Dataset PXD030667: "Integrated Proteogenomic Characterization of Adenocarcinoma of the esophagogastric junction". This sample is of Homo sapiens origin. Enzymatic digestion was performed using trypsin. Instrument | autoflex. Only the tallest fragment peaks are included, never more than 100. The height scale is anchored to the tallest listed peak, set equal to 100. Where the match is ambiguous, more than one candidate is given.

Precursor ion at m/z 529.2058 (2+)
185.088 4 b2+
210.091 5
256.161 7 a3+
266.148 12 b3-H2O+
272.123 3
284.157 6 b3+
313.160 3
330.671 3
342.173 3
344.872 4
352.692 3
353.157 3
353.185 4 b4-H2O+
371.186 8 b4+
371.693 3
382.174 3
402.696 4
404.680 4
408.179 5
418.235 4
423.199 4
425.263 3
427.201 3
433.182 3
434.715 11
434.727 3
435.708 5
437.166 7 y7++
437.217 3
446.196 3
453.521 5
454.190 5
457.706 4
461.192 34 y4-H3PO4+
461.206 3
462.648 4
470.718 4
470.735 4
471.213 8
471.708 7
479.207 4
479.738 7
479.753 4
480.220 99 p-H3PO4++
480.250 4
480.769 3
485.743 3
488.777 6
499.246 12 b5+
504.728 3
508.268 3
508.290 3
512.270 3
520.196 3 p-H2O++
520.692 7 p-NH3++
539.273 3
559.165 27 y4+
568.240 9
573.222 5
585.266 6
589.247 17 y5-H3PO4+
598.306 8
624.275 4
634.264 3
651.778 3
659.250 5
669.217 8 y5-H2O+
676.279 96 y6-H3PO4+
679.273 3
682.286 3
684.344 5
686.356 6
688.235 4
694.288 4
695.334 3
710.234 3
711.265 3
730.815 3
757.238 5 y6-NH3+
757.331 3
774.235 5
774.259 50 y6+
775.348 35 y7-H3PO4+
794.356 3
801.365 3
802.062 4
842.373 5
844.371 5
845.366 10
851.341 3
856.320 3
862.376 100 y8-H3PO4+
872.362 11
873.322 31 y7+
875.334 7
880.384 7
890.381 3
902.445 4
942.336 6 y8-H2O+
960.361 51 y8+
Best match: PSVSQGC(cam)S(ph)R
Match confidence: very high
Other contenders: none
Calculated monoisotopic mass: 1056.4060 Da
Precursor error: -8.4 ppm
Cleavages seen: 5 of 8
Protein match: CLIP-associating protein 2 (CLASP2, O75122)
Location: 522-530
Organism: Homo sapiens
Measured neutral mass: 1056.397 Da
Residues whose order the peaks leave open: G6-R9